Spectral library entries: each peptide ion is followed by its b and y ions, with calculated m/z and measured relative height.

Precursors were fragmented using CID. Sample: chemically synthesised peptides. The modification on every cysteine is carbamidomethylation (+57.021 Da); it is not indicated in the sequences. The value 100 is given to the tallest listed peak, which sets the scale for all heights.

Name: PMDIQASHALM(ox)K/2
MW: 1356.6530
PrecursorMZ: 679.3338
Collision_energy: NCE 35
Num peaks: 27
229.101 6 b2
294.148 25 y2
344.127 97 b3
407.232 25 y3
440.703 6 b8 2+
451.232 12 y8 2+
457.212 41 b4
478.269 41 y4
507.774 28 y9 2+
532.763 28 b10 2+
565.287 91 y10 2+
585.270 38 b5
606.281 50 b11 2+
615.328 100 y5
630.807 38 y11 2+
656.307 47 b6
702.360 66 y6
743.339 16 b7
773.397 81 y7
880.398 47 b8
901.456 72 y8
951.435 38 b9
1014.540 59 y9
1064.519 66 b10
1129.567 53 y10
1211.555 31 b11
1260.608 6 y11

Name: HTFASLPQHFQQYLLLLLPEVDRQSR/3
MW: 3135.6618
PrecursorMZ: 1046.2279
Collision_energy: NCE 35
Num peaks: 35
386.182 1 b3
390.210 2 y3
457.219 2 b4
493.754 2 y8 2+
544.251 2 b5
546.311 7 y4
550.296 2 y9 2+
657.336 4 b6
663.380 1 y11 2+
760.406 1 y6
776.464 1 y13 2+
793.381 1 b13 2+
849.923 2 b14 2+
857.996 2 y14 2+
882.447 2 b8
889.449 1 y7
906.465 4 b15 2+
963.007 5 b16 2+
986.501 7 y8
1019.506 11 b9
1059.589 5 y17 2+
1076.091 2 b18 2+
1099.585 1 y9
1128.118 10 y18 2+
1166.574 1 b10
1189.139 1 b20 2+
1212.670 1 y10
1240.674 100 y20 2+
1296.187 2 b22 2+
1297.216 12 y21 2+
1340.732 17 y22 2+
1376.251 14 y23 2+
1422.691 1 b12
1449.785 28 y24 2+
1500.309 3 y25 2+

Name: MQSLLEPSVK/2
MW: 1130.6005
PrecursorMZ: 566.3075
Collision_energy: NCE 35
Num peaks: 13
260.106 30 b2
347.138 8 b3
430.266 32 y4
460.222 5 b4
500.787 4 y9 2+
559.309 17 y5
573.307 2 b5
672.393 34 y6
702.349 11 b6
785.477 17 y7
872.509 100 y8
985.502 3 b9
1000.567 4 y9

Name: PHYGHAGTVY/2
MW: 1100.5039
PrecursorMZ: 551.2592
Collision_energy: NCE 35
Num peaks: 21
182.081 7 y1
235.119 36 b2
281.150 8 y2
360.664 3 b7 2+
398.182 6 b3
411.188 35 b8 2+
434.203 2 y8 2+
439.219 12 y4
455.204 1 b4
460.722 100 b9 2+
502.733 34 y9 2+
510.256 5 y5
592.263 14 b5
647.315 3 y6
663.300 13 b6
704.336 10 y7
720.321 4 b7
821.369 11 b8
867.400 38 y8
920.437 12 b9
1004.458 2 y9

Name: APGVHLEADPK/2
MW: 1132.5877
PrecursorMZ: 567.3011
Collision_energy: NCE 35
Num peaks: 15
226.119 7 b3
244.166 46 y2
325.187 1 b4
430.230 2 y4
462.246 1 b5
483.256 4 y9 2+
531.783 3 y10 2+
559.272 7 y5
575.330 1 b6
672.356 2 y6
704.373 3 b7
775.410 1 b8
809.415 4 y7
890.437 100 b9
965.505 1 y9

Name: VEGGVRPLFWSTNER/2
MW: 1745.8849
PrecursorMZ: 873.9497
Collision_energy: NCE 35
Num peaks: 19
519.252 2 y4
598.331 8 b6
606.284 4 y5
653.339 1 y10 2+
702.873 1 y11 2+
731.383 2 y12 2+
759.894 100 y13 2+
792.363 7 y6
808.468 3 b8
824.416 1 y14 2+
939.432 6 y7
955.536 6 b9
1052.516 2 y8
1141.615 8 b10
1149.569 44 y9
1228.647 4 b11
1329.695 2 b12
1443.738 3 b13
1572.781 14 b14

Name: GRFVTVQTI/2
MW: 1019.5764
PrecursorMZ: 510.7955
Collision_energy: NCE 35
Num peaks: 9
233.150 46 y2
361.208 31 y3
394.724 4 b7 2+
445.248 100 b8 2+
460.277 31 y4
561.324 27 y5
660.383 50 b6
788.441 77 b7
889.489 15 b8